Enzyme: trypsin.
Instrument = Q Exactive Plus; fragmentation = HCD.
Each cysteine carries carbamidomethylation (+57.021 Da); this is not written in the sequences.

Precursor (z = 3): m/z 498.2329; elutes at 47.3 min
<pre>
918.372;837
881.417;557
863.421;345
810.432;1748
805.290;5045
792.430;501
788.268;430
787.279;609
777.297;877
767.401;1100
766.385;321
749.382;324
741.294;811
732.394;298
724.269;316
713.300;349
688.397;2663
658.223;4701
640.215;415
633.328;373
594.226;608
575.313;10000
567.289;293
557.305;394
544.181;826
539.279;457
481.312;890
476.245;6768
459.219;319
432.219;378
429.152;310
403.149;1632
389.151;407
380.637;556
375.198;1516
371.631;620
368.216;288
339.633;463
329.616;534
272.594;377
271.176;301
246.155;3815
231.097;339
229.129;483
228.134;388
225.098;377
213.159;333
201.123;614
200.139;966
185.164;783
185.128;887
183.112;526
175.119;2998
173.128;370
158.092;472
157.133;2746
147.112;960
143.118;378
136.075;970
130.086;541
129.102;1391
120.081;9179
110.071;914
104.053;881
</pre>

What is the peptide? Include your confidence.
HSM[+15.9949]GDNFLVTEAR
Confidence in the match: 0.99

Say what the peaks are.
{"imm M": 104.053, "imm H": 110.071, "imm F": 120.081, "y1-NH3": 158.092, "int(VT-CO)": 173.128, "y1": 175.119, "int(VT-H2O)": 183.112, "int(LV-CO)": 185.164, "int(VT)": 201.123, "int(LV)": 213.159, "b2": 225.098, "y2-NH3": 229.129, "int(TE)": 231.097, "y2": 246.155, "b5++": 272.594, "b6++": 329.616, "y3": 375.198, "b7++": 403.149, "b4": 429.152, "y4-NH3": 459.219, "y4": 476.245, "b5": 544.181, "y5-H2O": 557.305, "y5": 575.313, "b6-CH4SO": 594.226, "b6-H2O": 640.215, "b6": 658.223, "y6": 688.397, "b7-CH4SO": 741.294, "a7": 777.297, "b7-H2O": 787.279, "b7-NH3": 788.268, "b7": 805.290, "b8": 918.372}

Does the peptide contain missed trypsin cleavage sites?
There are none.

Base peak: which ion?
That's y5 at m/z 575.313, in other words the last 5 residues (VTEAR), charge 1+.